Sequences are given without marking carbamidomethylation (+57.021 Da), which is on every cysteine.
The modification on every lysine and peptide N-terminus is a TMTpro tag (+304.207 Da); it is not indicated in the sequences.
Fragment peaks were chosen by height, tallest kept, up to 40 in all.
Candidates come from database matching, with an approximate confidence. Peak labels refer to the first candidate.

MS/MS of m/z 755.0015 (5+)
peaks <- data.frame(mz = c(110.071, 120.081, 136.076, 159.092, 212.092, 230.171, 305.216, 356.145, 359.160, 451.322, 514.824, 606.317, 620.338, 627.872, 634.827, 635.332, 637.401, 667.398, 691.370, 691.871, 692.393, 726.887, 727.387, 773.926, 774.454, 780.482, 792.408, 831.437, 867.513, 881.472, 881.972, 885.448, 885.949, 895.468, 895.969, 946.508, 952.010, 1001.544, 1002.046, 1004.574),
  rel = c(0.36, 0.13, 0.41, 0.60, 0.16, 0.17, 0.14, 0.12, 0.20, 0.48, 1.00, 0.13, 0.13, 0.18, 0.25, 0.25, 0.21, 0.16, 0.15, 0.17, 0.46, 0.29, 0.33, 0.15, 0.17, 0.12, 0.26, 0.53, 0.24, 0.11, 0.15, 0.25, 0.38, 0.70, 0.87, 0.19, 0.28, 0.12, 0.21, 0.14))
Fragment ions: 451.322: y1, 637.401: y2, 774.454: y3, 946.508: y5, 606.317: y7^2+, 634.827: y8^2+, 691.370: y9^2+, 726.887: y10^2+, 792.408: y11^2+, 885.448: y12^2+, 514.824: b3^2+, 627.872: b5^2+, 692.393: b6^2+, 773.926: b7^2+, 831.437: b8^2+, 895.468: b9^2+, 952.010: b10^2+, 1001.544: b11^2+, 356.145: internal-PEE, 110.071: imm H, 136.076: imm Y, 159.092: imm W, 305.216: cleaved tag, 635.332: y8^2+ isotope, 691.871: y9^2+ isotope, 727.387: y10^2+ isotope, 885.949: y12^2+ isotope, 895.969: b9^2+ isotope, 1002.046: b11^2+ isotope
Possible identities: {"YQKPEEYDQLVWMAIGHQGDHWK": "99%"}
PTMs: only the fixed ones
Chemical formula: C155[13C]21H259N37[15N]6O46S
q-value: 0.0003
Measured neutral mass: 3769.971 Da
Residues whose order the peaks leave open: Y1-K3, P4-E5, H17-Q18, G19-D20

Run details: Source organism: Homo sapiens. Sample conditions: material: cells. Proteins were subjected to digestion with trypsin. The method of fragmentation was HCD.